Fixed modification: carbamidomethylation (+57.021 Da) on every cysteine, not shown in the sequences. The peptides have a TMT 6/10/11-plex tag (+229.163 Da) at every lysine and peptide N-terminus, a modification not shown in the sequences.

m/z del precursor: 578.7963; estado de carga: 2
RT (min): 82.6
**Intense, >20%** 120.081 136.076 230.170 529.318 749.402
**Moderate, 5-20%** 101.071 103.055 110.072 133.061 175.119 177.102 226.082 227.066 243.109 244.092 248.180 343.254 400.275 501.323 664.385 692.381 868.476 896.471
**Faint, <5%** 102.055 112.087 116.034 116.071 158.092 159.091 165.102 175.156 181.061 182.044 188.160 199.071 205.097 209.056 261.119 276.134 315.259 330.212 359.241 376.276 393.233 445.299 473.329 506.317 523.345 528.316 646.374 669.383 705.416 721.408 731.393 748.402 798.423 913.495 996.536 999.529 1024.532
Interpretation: LGEYGFQN
Confidence: near certain, 99%
Elemental formula: C50[13C]4H78N11[15N]O16
Matched intensity: 78%
Backbone bonds with an ion: 7 of 7
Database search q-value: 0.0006
Organism: Bos taurus
Observed mass: 1155.578 Da
Specificity: one end was not made by the enzyme
Marked peaks:
- y1, 133.061
- y2, 261.119
- b1, 343.254
- b2, 400.275
- b3, 529.318
- b4, 692.381
- b5, 749.402
- b6, 896.471
- b7, 1024.532
- y1-NH3, 116.034
- y2-H2O, 243.109
- y2-NH3, 244.092
- b5-H2O, 731.393
- a1, 315.259
- a3, 501.323
- a4, 664.385
- a5, 721.408
- a6, 868.476
- a7, 996.536
- GF-CO internal, 177.102
- GF internal, 205.097
- FQ internal, 276.134
- imm Q, 101.071
- imm E, 102.055
- imm F, 120.081
- imm Y, 136.076
- whole tag, 230.170

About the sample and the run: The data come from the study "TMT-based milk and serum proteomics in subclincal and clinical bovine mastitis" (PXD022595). The sample was prepared from Bos taurus. Conditions of this sample: material: serum. The peptides result from digestion with trypsin. Run on Q Exactive.